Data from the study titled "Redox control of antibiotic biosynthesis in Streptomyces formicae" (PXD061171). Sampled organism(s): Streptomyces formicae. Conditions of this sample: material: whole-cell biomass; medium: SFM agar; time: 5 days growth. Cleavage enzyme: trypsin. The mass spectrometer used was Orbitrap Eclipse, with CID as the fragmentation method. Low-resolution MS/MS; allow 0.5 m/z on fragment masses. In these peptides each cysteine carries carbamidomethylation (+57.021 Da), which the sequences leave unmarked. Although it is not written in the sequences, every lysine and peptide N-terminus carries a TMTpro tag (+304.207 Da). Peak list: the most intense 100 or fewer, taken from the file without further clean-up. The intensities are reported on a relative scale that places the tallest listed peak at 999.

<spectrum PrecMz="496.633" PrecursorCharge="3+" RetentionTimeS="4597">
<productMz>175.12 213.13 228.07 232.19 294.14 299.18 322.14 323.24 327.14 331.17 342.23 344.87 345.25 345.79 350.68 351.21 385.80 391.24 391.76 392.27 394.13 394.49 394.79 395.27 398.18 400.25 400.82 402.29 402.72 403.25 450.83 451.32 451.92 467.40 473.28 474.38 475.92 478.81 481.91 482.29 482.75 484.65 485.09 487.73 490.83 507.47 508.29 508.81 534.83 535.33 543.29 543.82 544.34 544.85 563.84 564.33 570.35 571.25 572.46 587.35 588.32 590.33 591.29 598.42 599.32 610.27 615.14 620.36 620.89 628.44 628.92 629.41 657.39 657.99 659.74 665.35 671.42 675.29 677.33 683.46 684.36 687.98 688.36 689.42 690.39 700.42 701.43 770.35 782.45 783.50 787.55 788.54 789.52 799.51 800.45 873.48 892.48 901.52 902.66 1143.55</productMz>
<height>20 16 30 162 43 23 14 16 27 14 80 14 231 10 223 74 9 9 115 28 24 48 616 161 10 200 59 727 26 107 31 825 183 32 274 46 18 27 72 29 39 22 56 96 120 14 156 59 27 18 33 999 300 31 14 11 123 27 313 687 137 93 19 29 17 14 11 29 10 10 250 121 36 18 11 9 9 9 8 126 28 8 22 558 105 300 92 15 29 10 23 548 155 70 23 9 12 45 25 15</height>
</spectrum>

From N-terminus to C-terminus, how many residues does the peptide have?
The peptide has 12 residues.

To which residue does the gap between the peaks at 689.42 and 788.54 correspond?
The distance between the peaks is 99.12, which fits the residue mass of valine (V), 99.07.

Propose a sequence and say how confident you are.
IDGVVLNAGIGR
Certainty: very high, 99%

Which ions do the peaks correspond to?
y2 (232.19), y6^2 (294.14), y3 (345.25), y7^2 (350.68), b5^2 (394.79), y8^2 (400.25), y4 (402.29), b6^2 (451.32), y5 (473.28), y5 13C (474.38), precursor-H2O^3 (490.83), b7^2 (508.29), b8-H2O^2 (534.83), b8^2 (543.82), y6-NH3 (570.35), y6-NH3 13C (571.25), b9^2 (572.46), y6 (587.35), y6 13C (588.32), b3 (590.33), b3 13C (591.29), b10^2 (628.92), b11^2 (657.39), b4 (689.42), b4 13C (690.39), y7 (700.42), y7 13C (701.43), y8-NH3 (782.45), y8-NH3 13C (783.50), b5 (788.54), b5 13C (789.52), y8 (799.51), y8 13C (800.45), b6 (901.52), b6 13C (902.66)

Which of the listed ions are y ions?
y2, y3, y4, y5, y6, y7 and y8.

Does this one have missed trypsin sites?
Missed sites: 0.